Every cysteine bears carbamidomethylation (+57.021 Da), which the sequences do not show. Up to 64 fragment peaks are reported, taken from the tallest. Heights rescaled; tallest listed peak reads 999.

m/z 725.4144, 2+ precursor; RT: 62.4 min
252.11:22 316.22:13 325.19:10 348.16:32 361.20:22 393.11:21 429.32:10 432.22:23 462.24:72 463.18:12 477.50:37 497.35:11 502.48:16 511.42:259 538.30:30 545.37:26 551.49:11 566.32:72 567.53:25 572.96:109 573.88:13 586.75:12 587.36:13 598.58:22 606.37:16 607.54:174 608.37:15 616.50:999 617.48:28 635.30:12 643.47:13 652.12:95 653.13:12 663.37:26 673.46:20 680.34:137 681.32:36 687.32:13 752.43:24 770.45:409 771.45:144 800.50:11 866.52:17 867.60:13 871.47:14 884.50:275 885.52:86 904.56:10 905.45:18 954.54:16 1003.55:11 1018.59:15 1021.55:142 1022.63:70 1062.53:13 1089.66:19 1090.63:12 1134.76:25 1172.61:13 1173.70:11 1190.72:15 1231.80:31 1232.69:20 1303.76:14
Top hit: FAPLHNPGALATIK [very strong, 99%]
Share of listed intensity explained: 81%
Bond coverage: 11 of 13
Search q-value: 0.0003
From protein: Acetate kinase (ackA, Q600F0)
Species: Mesomycoplasma hyopneumoniae
Residues whose order the peaks leave open: G8-A9, T12-I13
Fragment ions:
- 361.20: y3+
- 432.22: y4+
- 511.42: y10++
- 538.30: a5+
- 545.37: y5+
- 566.32: b5+
- 607.54: y12-H2O++
- 616.50: y6+ or y12++
- 652.12: y13++
- 663.37: b6-NH3+
- 673.46: y7+
- 680.34: b6+
- 681.32: b6+ isotope
- 752.43: y8-H2O+
- 770.45: y8+
- 771.45: y8+ isotope
- 884.50: y9+
- 885.52: y9+ isotope
- 1018.59: b10+
- 1021.55: y10+
- 1022.63: y10+ isotope
- 1134.76: y11+
- 1231.80: y12+
- 1232.69: y12+ isotope
- 1303.76: b13+

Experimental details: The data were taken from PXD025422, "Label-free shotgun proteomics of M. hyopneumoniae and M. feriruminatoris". Species in the dataset: Mesomycoplasma hyopneumoniae 232 and Mycoplasma feriruminatoris. Conditions of this sample: strain: 232; material: cells; medium: Hayflick medium without glucose with 0.5% sodium pyruvate; time: 48 h growth. For digestion, trypsin was used. Acquired on LTQ Orbitrap Velos with CID. Fragment masses are of low resolution, good to about 0.5 m/z.